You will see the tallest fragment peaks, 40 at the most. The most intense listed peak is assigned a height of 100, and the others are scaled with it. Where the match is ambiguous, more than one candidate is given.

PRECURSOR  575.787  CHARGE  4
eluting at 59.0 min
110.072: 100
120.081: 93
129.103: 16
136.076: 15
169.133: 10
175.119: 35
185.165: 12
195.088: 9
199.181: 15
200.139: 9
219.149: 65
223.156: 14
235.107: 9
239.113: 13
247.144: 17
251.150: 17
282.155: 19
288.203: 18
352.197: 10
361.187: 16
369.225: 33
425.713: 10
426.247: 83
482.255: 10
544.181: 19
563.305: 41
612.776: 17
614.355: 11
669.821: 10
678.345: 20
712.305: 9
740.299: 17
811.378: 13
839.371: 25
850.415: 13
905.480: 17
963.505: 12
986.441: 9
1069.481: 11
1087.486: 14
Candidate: C[Pyro-carbamidomethyl]EDRPVVFTHLLTADHGPPR - 0.70
Fragment ions:
  110.07 Imm-H
  120.08 Imm-F
  175.12 y1
  195.09 int HG
  219.15 int VF-CO
  223.16 int HL-CO
  239.11 int TH
  247.14 int VF
  251.15 int HL
  282.16 y5++
  352.20 y3-NH3
  369.23 y3
  425.71 y8++
  426.25 y4
  482.26 y9++
  544.18 b4
  563.31 y5
  612.78 b10++
  712.31 a6
  740.30 b6
  811.38 a7
  839.37 b7
  850.42 y8
  963.51 y9
  986.44 b8
  1069.48 b9-H2O
  1087.49 b9

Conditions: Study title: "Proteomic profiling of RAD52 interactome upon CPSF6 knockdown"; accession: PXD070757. The sample was obtained from Homo sapiens. Recorded for this sample: strain: HEK293T; material: cells; genotype: control shRNA; extract: anti-FLAG immunoprecipitation. Proteins were proteolysed with trypsin. The fragmentation method was HCD, and the measurements were made on Q Exactive.